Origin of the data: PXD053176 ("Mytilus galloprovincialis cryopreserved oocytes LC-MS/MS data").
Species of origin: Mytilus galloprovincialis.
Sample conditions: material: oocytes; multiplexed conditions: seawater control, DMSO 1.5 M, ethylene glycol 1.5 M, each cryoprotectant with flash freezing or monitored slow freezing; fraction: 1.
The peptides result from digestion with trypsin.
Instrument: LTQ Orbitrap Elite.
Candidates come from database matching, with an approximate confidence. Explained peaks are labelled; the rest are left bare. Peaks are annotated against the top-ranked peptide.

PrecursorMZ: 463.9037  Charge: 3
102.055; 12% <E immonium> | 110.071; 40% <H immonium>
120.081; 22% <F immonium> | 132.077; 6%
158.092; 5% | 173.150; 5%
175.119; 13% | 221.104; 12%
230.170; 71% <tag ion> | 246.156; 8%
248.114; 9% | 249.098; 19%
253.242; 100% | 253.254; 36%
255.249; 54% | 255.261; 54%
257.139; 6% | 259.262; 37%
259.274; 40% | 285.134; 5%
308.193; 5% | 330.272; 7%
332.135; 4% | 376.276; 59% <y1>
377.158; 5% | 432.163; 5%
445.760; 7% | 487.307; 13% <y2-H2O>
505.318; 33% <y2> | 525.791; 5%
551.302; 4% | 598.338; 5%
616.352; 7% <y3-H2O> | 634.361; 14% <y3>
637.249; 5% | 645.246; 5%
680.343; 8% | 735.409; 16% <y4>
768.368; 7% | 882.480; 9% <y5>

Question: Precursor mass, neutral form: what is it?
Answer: (m/z − 1.00728) × 3 = 1388.689 Da.

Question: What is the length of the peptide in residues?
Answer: 9 residues long.

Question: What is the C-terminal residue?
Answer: Lysine, symbol K.

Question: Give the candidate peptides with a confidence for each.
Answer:
* NQQHFTEEK(+229.16): 98%

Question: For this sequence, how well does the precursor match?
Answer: The expected m/z is 463.9035, making the error +0.4 ppm.